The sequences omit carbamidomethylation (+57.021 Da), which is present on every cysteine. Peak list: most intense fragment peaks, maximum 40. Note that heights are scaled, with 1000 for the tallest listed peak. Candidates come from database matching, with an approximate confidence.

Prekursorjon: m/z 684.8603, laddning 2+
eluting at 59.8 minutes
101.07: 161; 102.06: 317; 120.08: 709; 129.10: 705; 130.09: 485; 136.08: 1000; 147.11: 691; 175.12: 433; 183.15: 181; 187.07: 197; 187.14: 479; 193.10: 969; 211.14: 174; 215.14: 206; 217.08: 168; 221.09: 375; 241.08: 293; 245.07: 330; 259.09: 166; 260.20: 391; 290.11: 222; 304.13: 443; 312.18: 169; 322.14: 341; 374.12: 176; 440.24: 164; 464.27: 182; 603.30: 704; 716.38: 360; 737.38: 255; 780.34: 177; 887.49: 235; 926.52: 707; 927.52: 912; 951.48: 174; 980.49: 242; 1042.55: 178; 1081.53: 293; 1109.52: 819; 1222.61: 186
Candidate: [-17.0265]-QELQNLRDEIK
Match confidence: high, 99%
PTMs: cyclisation to pyroglutamate on the N-terminus
Elemental formula: C58H97N17O21
Calculated mass: 1367.7045 Da
Precursor error: +1.1 ppm
Matched intensity: 36%
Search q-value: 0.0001
Source protein: Syntaxin-4 (STX4, Q12846)
Protein positions: 81-91
Observed mass: 1367.706 Da
Order taken from the database: Q1-E2, L3-Q4, N5-D8
Fragment annotation:
- 101.07: imm. Q
- 102.06: imm. E
- 129.10: y_1-H2O+
- 130.09: y_1-NH3+
- 147.11: y_1+
- 241.08: b_2+
- 260.20: y_2+
- 603.30: b_10-NH3++
- 887.49: y_7+
- 980.49: b_8+
- 1081.53: a_9+
- 1109.52: b_9+
- 1222.61: b_10+
Probable second peptide in the scan: GYTLADEEEDPLIYQHR [z=3] - y_1+ 175.12, b_2+ 221.09, y_2+ 312.18, b_3+ 322.14, y_3+ 440.24, y_5+ 716.38, y_7+ 926.52

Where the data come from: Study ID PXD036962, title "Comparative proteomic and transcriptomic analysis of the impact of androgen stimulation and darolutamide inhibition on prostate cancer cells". The sample originates from Homo sapiens. Sample conditions: strain: VCaP; material: prostate cancer cell line. Peptides were generated by digestion with trypsin. Spectra from Q Exactive Plus, fragmentation method HCD.